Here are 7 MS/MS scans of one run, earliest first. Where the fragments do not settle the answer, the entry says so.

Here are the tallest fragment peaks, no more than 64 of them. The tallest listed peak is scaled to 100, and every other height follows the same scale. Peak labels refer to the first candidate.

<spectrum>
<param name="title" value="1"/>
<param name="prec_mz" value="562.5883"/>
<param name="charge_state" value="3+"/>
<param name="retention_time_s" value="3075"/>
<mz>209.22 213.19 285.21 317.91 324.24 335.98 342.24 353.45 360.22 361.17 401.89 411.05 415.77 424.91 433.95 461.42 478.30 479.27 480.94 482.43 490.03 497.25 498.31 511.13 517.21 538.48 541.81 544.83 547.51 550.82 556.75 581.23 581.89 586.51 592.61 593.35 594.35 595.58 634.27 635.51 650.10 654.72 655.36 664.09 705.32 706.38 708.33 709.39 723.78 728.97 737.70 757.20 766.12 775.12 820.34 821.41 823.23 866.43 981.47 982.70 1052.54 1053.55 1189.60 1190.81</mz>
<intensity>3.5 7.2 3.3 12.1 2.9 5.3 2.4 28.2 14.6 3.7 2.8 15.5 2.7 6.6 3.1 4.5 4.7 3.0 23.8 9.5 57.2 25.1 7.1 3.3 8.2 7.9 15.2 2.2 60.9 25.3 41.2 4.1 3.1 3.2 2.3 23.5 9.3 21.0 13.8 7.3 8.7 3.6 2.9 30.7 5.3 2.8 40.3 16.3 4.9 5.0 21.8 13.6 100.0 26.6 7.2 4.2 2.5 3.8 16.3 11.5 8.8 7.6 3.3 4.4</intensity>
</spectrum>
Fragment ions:
m/z 213.19: y(2) +GH
m/z 360.22: y(3) +F
m/z 497.25: y(4) +H
m/z 634.27: y(5) +H
m/z 317.91: y(5)++
m/z 705.32: y(6) +A
m/z 353.45: y(6)++
m/z 820.34: y(7) +D
m/z 411.05: y(7)++
m/z 461.42: y(8)++ +T
m/z 490.03: y(9)++ +G
m/z 547.51: y(10)++ +D
m/z 478.30: b(2) +[+229.1629]-TF
m/z 593.35: b(3) +D
m/z 708.33: b(4) +D
m/z 866.43: b(6) +GT
m/z 433.95: b(6)++
m/z 981.47: b(7) +D
m/z 1052.54: b(8) +A
m/z 1189.60: b(9) +H
m/z 595.58: b(9)++
m/z 664.09: b(10)++ +H
m/z 737.70: b(11)++ +F
m/z 766.12: b(12)++ +G
m/z 342.24: y(3)-H2O
m/z 480.94: y(9)-H2O++
m/z 482.43: b(7)-H2O++
m/z 556.75: p-H2O+++
m/z 361.17: y(3) M+1
m/z 498.31: y(4) M+1
m/z 594.35: b(3) M+1
m/z 706.38: y(6) M+1
m/z 709.39: b(4) M+1
m/z 821.41: y(7) M+1
Sequence: [+229.1629]-TFDDGTDAHHFGH
ID confidence: high, 99%

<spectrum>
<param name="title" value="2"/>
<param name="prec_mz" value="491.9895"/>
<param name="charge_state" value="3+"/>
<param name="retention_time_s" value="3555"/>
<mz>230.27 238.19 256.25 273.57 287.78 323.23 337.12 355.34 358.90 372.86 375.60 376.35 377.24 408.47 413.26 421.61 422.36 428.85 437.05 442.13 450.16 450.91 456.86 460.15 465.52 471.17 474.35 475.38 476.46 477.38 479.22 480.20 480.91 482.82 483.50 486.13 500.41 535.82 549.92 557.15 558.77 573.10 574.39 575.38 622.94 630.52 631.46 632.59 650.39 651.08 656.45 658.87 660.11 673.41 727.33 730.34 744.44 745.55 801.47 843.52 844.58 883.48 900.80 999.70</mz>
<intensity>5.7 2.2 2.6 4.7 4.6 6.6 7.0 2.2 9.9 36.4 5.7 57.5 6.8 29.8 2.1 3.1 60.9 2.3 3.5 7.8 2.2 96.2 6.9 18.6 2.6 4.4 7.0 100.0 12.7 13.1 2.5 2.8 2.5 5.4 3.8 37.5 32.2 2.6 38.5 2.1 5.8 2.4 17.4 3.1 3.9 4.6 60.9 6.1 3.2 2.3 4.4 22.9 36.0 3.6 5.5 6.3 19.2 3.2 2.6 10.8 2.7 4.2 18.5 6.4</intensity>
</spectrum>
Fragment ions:
m/z 376.35: y(1) +K[+229.1629]
m/z 475.38: y(2) +V
m/z 631.46: y(4) +GV
m/z 673.41: b(4)
m/z 744.44: b(5) +A
m/z 372.86: b(5)++
m/z 843.52: b(6) +V
m/z 422.36: b(6)++
m/z 999.70: b(8) +GV
m/z 500.41: b(8)++
m/z 549.92: b(9)++ +V
m/z 656.45: b(4)-NH3
m/z 450.91: b(7)++ or y(7)++
m/z 574.39: b(3) or y(3)
m/z 486.13: p-H2O+++
m/z 377.24: y(1) M+1
m/z 476.46: y(2) M+1
m/z 632.59: y(4) M+1
m/z 745.55: b(5) M+1
m/z 844.58: b(6) M+1
Sequence: [+229.1629]-RSTVAVGVVK[+229.1629]
ID confidence: high, 99%

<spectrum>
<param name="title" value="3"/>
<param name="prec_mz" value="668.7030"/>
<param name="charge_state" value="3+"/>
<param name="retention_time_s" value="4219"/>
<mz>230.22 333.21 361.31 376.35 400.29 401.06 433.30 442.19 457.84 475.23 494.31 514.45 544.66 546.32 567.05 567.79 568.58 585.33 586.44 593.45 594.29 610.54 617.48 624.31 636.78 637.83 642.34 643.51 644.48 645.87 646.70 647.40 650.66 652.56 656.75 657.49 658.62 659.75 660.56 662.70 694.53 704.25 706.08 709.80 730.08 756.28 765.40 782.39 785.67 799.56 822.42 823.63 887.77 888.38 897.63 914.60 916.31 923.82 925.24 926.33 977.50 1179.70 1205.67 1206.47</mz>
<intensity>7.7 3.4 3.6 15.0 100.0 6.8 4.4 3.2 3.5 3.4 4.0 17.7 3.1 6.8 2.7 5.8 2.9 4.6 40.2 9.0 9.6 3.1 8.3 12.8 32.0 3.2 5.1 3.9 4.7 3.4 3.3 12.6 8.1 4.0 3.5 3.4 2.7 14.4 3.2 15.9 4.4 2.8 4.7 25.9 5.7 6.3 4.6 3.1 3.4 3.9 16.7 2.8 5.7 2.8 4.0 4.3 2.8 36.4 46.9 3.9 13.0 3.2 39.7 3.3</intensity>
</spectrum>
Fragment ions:
m/z 376.35: y(1) +K[+229.1629]
m/z 586.44: y(3) +PI
m/z 799.56: y(5) +GR
m/z 400.29: y(5)++
m/z 914.60: y(6) +D
m/z 514.45: y(7)++ +I
m/z 650.66: y(10)++ +GSE
m/z 694.53: y(11)++ +S
m/z 730.08: y(12)++ +A
m/z 765.40: y(13)++ +A
m/z 822.42: y(14)++ +N
m/z 361.31: b(1) +[+229.1629]-M
m/z 475.23: b(2) +N
m/z 546.32: b(3) +A
m/z 617.48: b(4) +A
m/z 977.50: b(8)
m/z 1205.67: b(10) +ID
m/z 709.80: b(12)++ +GR
m/z 897.63: y(6)-NH3
m/z 594.29: b(10)-H2O++
m/z 333.21: a(1)
m/z 662.70: p-H2O+++
m/z 1206.47: b(10) M+1
Sequence: [+229.1629]-MNAASGSEIDGRPIK[+229.1629]
ID confidence: high, 99%

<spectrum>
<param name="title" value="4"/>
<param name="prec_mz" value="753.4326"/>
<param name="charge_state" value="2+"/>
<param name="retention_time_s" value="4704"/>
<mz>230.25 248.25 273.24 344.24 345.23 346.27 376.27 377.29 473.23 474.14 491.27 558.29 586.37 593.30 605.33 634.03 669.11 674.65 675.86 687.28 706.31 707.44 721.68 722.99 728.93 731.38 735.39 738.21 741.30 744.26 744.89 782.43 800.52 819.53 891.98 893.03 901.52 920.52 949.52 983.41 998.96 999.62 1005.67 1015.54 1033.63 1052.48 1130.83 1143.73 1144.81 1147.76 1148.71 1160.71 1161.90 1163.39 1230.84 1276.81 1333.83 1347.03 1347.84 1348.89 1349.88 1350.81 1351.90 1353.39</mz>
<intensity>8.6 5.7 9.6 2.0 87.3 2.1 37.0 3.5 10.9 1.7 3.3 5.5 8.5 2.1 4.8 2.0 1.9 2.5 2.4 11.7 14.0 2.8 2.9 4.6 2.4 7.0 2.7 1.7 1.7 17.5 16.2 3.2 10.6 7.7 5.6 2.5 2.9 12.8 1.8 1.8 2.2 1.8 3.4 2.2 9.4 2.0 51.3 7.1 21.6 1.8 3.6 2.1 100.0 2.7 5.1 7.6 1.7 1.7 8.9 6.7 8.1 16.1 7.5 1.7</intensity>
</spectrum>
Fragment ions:
m/z 376.27: y(1) +K[+229.1629]
m/z 491.27: y(2) +D
m/z 605.33: y(3) +N
m/z 706.31: y(4) +T
m/z 819.53: y(5) +I
m/z 920.52: y(6) +T
m/z 1033.63: y(7) +I
m/z 1161.90: y(8) +Q
m/z 345.23: b(1) +[+229.1629]-N[+0.9840]
m/z 473.23: b(2) +Q
m/z 586.37: b(3) +I
m/z 687.28: b(4) +T
m/z 800.52: b(5) +I
m/z 901.52: b(6) +T
m/z 1015.54: b(7) +N
m/z 1143.73: y(8)-H2O
m/z 782.43: b(5)-H2O
m/z 558.29: a(3)
m/z 744.26: p-H2O++
m/z 377.29: y(1) M+1
m/z 474.14: b(2) M+1
m/z 707.44: y(4) M+1
Sequence: [+229.1629]-N[+0.9840]QITITNDK[+229.1629]
ID confidence: fairly high, 90%
Alternative assignments: [+229.1629]-NQ[+0.9840]ITITNDK[+229.1629] [very low, 5%]

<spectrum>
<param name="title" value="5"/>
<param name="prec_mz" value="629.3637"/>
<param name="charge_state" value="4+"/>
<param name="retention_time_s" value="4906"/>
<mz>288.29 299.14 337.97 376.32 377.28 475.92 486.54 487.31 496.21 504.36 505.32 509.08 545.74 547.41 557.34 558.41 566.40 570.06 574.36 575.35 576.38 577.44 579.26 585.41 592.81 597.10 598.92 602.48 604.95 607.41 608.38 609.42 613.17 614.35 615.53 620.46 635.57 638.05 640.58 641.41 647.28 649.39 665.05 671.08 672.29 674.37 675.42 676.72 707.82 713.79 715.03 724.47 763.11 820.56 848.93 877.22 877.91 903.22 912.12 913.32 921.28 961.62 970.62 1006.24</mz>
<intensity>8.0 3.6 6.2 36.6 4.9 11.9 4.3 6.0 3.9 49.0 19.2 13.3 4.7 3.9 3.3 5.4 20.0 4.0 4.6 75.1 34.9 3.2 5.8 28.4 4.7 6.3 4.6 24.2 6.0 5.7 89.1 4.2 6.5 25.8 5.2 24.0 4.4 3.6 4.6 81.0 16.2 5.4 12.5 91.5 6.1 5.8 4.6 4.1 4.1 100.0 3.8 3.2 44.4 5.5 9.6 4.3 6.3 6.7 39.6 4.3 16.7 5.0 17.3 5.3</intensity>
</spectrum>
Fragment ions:
m/z 376.32: y(1) +K[+229.1629]
m/z 504.36: y(2) +Q
m/z 575.35: y(3) +A
m/z 288.29: y(3)++
m/z 475.92: b(8)+++
m/z 763.11: b(9)++ +V
m/z 509.08: b(9)+++
m/z 820.56: b(10)++ +N[+0.9840]
m/z 848.93: b(11)++ +G
m/z 566.40: b(11)+++
m/z 585.41: b(12)+++ +G
m/z 970.62: b(14)++ +SV
m/z 1006.24: b(15)++ +A
m/z 671.08: b(15)+++
m/z 557.34: y(3)-H2O
m/z 614.35: y(15)+++ or b(13)+++
m/z 713.79: b(8)++ or b(16)+++
m/z 912.12: b(13)-H2O++ or y(15)-H2O++
m/z 921.28: y(15)++ or b(13)++
m/z 377.28: y(1) M+1
m/z 505.32: y(2) M+1
m/z 576.38: y(3) M+1
Sequence: [+229.1629]-K[+229.1629]SHIMEIQVN[+0.9840]GGSVAQK[+229.1629]
ID confidence: medium, 80%
Alternative assignments: [+229.1629]-K[+229.1629]SHIMEIQ[+0.9840]VNGGSVAQK[+229.1629] [very low, 15%]

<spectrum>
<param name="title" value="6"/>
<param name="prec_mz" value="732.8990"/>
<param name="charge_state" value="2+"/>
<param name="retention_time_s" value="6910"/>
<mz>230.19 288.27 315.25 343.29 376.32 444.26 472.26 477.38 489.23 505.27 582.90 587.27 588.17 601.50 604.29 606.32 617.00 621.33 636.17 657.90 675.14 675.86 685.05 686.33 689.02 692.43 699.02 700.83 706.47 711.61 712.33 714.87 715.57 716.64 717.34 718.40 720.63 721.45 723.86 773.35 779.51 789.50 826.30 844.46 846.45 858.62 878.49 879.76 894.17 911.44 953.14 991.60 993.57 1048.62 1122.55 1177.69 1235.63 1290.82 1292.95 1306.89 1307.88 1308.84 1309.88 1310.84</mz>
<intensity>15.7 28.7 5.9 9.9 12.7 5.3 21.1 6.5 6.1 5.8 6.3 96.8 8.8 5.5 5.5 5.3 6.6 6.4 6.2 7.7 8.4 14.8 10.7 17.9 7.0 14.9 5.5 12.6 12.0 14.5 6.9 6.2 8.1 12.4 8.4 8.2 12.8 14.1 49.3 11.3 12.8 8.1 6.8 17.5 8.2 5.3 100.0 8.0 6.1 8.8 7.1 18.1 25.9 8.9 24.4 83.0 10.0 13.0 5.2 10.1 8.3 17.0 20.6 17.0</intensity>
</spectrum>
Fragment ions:
m/z 288.27: y(2) +LR
m/z 621.33: y(5) +FGE
m/z 692.43: y(6) +A
m/z 779.51: y(7) +S
m/z 878.49: y(8) +V
m/z 993.57: y(9) +D
m/z 1122.55: y(10) +Q[+0.9840]
m/z 343.29: b(1) +[+229.1629]-L
m/z 472.26: b(2) +Q[+0.9840]
m/z 587.27: b(3) +D
m/z 686.33: b(4) +V
m/z 773.35: b(5) +S
m/z 844.46: b(6) +A
m/z 991.60: b(7) +F
m/z 1048.62: b(8) +G
m/z 1177.69: b(9) +E
m/z 1290.82: b(10) +L
m/z 604.29: y(5)-NH3
m/z 315.25: a(1)
m/z 444.26: a(2)
m/z 723.86: p-H2O++
m/z 588.17: b(3) M+1
Sequence: [+229.1629]-LQ[+0.9840]DVSAFGELR
ID confidence: high, 99%

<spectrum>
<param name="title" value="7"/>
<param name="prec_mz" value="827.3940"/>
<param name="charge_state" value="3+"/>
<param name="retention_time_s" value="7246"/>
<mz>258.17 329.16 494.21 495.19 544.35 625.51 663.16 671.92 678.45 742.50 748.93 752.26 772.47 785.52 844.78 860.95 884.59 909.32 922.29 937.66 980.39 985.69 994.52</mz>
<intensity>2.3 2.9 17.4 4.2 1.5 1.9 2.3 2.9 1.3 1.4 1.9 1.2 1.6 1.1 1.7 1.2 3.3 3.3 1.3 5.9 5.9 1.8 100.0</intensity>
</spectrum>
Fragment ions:
m/z 494.21: y(4)
m/z 909.32: b(14)++
m/z 937.66: b(15)++ +G
m/z 663.16: b(16)+++ +I
m/z 495.19: y(4) M+1
Sequence: [+229.1629]-GQVHADYFHAFGQEGIPC[+57.0215]AF
ID confidence: fairly high, 90%

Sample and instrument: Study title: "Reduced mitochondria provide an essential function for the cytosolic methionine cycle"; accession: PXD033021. Sample from Paratrimastix pyriformis. Digestion of the proteins employed trypsin. Note that the data were acquired on Orbitrap Fusion with CID fragmentation. Fragment tolerance: 0.5 m/z.